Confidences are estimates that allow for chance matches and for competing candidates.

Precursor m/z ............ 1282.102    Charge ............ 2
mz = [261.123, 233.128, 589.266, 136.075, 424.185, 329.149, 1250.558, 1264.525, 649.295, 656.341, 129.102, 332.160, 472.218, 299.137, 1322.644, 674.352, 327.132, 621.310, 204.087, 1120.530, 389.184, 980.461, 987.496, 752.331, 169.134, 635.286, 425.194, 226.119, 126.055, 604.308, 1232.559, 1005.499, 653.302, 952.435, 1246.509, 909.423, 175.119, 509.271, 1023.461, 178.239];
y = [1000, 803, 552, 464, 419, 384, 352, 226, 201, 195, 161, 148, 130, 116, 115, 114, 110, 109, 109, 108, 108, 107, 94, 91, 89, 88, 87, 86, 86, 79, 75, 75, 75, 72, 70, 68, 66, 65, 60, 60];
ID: ATGPVTFPYAGPYPYAGTYPYYF, 90%
Mods: none; Bond coverage: 6 of 22; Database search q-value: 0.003; Protein match: Uncharacterized protein LOC108253140 (LOC108253140, A0A1S4EIX4); Protein positions: 50-72; Protein's organism: Diaphorina citri; Observed mass: 2562.189 Da; Residues the ladder does not order: A1-F7, P8-A10, G11-Y13, P14-T18, P20-Y21, Y22-F23
Interpreted peaks: imm. Y (136.075), int(AGP) (226.119), y2 (329.149), int(PYA) (332.160), int(PYAG) (389.184), int(YPY) (424.185), b6-H2O (509.271), y4 (589.266), int(PYAGPY) (649.295), b7-H2O (656.341), b7 (674.352), y5 (752.331), b10-H2O (987.496), b10 (1005.499), b13 (1322.644)

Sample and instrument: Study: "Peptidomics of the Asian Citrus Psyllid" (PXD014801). In terms of species, the sample is from Diaphorina citri. Which protease was used? None; the peptides were measured undigested. The mass spectrometer was Orbitrap Fusion Lumos.